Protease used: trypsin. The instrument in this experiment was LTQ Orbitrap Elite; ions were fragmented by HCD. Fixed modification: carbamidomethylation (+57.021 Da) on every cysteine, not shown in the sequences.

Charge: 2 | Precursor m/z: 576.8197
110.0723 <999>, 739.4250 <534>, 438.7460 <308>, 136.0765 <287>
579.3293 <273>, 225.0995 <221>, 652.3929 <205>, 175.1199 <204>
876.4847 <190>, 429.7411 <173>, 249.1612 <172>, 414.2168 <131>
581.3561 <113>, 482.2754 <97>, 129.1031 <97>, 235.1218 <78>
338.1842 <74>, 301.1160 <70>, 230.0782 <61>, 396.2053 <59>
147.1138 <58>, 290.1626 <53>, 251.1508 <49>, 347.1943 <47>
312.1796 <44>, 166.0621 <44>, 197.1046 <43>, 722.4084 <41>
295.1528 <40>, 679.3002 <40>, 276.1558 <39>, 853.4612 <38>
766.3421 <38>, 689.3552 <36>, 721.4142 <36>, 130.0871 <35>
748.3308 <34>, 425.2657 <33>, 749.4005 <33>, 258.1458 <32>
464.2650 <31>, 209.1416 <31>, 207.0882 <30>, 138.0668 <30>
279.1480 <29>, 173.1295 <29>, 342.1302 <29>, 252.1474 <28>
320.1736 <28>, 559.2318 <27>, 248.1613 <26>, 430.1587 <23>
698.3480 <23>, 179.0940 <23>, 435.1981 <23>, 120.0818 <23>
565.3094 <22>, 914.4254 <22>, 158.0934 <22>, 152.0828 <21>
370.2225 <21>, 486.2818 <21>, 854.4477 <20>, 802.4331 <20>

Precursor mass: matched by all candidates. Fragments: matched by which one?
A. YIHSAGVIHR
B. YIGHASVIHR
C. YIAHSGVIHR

Selected: A, YIHSAGVIHR. How many b and y ions does each candidate match? 9 for A, 5 for B and 6 for C.

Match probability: 99%
Marked peaks: 175.1199 y1 | 312.1796 y2 | 425.2657 y3 | 581.3561 y5 | 652.3929 y6 | 739.4250 y7 | 876.4847 y8 | 438.7460 y8^2 | 414.2168 b3 | 158.0934 y1-17 | 295.1528 y2-17 | 721.4142 y7-18 | 429.7411 y8-18^2 | 486.2818 y9-18^2 | 396.2053 b3-18 | 249.1612 a2 | 197.1046 internal HS-28 | 207.0882 internal HS-18 | 225.0995 internal HS | 251.1508 internal IH | 320.1736 internal IHS-18 | 338.1842 internal IHS | 110.0723 Imm-H | 136.0765 Imm-Y